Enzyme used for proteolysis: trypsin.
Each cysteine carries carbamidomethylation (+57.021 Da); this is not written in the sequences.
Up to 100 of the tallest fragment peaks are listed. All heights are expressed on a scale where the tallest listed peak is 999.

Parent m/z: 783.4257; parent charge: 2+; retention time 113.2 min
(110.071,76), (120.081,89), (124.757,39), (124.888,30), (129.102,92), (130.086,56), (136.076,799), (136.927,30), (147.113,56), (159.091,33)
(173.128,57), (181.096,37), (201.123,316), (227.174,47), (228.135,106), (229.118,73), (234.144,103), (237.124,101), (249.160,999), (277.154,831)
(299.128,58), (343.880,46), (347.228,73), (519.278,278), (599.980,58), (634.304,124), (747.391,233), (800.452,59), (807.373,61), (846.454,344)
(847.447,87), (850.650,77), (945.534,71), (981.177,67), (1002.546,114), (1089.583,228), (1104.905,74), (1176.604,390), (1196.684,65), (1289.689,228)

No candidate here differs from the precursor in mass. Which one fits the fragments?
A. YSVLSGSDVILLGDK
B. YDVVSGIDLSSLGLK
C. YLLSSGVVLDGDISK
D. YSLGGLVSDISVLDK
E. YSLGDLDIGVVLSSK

(C)

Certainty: 0.99
Identified fragments: 129.102 [y1-H2O] | 130.086 [y1-NH3] | 136.076 [imm(Y)] | 147.113 [y1] | 173.128 [int. LS-CO] | 201.123 [int. LS] | 227.174 [int. LL] | 229.118 [int. LD] | 234.144 [y2] | 249.160 [a2] | 277.154 [b2] | 347.228 [y3] | 519.278 [y5] | 634.304 [y6] | 747.391 [y7] | 846.454 [y8] | 945.534 [y9] | 1002.546 [y10] | 1089.583 [y11] | 1176.604 [y12] | 1289.689 [y13]